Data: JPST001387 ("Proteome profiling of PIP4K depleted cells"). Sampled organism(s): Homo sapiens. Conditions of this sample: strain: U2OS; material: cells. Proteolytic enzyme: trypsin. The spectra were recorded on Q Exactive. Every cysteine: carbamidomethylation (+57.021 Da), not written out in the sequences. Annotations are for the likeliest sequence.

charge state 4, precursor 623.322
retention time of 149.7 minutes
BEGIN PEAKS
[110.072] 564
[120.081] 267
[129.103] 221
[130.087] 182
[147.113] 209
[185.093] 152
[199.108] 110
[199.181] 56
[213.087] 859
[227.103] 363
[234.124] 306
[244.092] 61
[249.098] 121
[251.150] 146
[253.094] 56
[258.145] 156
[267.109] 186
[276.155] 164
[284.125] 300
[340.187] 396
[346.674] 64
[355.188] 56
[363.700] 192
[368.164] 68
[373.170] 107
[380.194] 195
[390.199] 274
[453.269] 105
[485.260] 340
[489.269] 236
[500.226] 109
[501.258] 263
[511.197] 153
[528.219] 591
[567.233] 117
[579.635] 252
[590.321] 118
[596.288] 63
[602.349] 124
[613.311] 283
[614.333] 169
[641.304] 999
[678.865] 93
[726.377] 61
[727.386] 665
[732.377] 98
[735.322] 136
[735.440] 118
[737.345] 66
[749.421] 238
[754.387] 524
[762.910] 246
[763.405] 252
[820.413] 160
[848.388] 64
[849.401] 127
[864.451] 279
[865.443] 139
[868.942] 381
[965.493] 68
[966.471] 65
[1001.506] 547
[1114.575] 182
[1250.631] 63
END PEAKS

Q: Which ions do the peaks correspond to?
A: 147.11 -> y1+ +K; 276.16 -> y2+ +E; 390.20 -> y3+ +N; 489.27 -> y4+ +V; 602.35 -> y5+ +L; 749.42 -> y6+ +F; 864.45 -> y7+ +D; 1001.51 -> y8+ +H; 501.26 -> y8++; 1114.58 -> y9+ +I; 614.33 -> y10++ +L; 678.87 -> y11++ +E; 727.39 -> y12++ +P; 485.26 -> y12+++; 762.91 -> y13++ +A; 820.41 -> y14++ +D; 868.94 -> y15++ +P; 579.64 -> y15+++; 528.22 -> b4+; 641.30 -> b5+ +L; 754.39 -> b6+ +I; 966.47 -> b8+ +PD; 129.10 -> y1-H2O+; 130.09 -> y1-NH3+; 258.15 -> y2-H2O+; 373.17 -> y3-NH3+; 511.20 -> b4-NH3+; 234.12 -> a2+; 500.23 -> a4+; 613.31 -> a5+; 185.09 -> internal PD-CO; 199.11 -> internal PE-CO; 213.09 -> internal PD; 227.10 -> internal PE; 244.09 -> internal NE; 249.10 -> internal EH-H2O; 251.15 -> internal HL; 253.09 -> internal HD; 267.11 -> internal EH; 284.13 -> internal PDA; 340.19 -> internal PEL; 380.19 -> internal EHL; 453.27 -> internal PELI; 110.07 -> immonium H; 120.08 -> immonium F; 763.41 -> y13++ iso1

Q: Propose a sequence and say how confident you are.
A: NFEHLIPDAPELIHDFLVNEK
Match confidence: firm, 99%